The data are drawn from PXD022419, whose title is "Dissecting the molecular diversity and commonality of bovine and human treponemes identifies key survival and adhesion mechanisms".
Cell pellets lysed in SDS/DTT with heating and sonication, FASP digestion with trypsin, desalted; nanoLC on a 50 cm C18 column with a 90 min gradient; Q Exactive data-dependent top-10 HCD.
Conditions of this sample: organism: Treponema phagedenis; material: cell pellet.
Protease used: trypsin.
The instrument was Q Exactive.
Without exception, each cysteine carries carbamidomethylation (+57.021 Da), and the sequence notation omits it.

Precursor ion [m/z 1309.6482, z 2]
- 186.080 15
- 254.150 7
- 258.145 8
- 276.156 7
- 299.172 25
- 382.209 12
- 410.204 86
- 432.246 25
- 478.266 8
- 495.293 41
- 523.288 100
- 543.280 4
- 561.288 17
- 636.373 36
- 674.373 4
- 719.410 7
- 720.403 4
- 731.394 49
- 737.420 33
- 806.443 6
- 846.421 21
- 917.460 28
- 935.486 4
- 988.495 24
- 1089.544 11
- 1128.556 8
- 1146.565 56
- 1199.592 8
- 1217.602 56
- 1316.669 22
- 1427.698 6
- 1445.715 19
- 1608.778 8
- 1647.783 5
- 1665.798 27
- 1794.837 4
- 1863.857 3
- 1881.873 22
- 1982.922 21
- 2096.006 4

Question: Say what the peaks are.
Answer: 254.150 [a3]; 258.145 [y2-H2O]; 276.156 [y2]; 299.172 [int IGQ]; 382.209 [a4]; 410.204 [b4]; 432.246 [y4]; 495.293 [a5]; 523.288 [b5]; 543.280 [y5-H2O]; 561.288 [y5]; 636.373 [b6]; 674.373 [y6]; 719.410 [b7-H2O]; 731.394 [y7]; 737.420 [b7]; 806.443 [b8-H2O]; 846.421 [y8]; 917.460 [y9]; 935.486 [b9-H2O]; 988.495 [y10]; 1089.544 [y11]; 1128.556 [y12-H2O]; 1146.565 [y12]; 1199.592 [y13-H2O]; 1217.602 [y13]; 1316.669 [y14]; 1427.698 [y15-H2O]; 1445.715 [y15]; 1608.778 [y16]; 1647.783 [y17-H2O]; 1665.798 [y17]; 1794.837 [y18]; 1863.857 [y19-H2O]; 1881.873 [y19]; 1982.922 [y20]; 2096.006 [y21]

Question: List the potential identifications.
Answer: [Gln->pyro-Glu]-QIGQILTSEGYEVAGTAADGLEGVEK, probability 99%

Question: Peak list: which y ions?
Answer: y2, y4, y5, y6, y7, y8, y9, y10, y11, y12, y13, y14, y15, y16, y17, y18, y19, y20 and y21.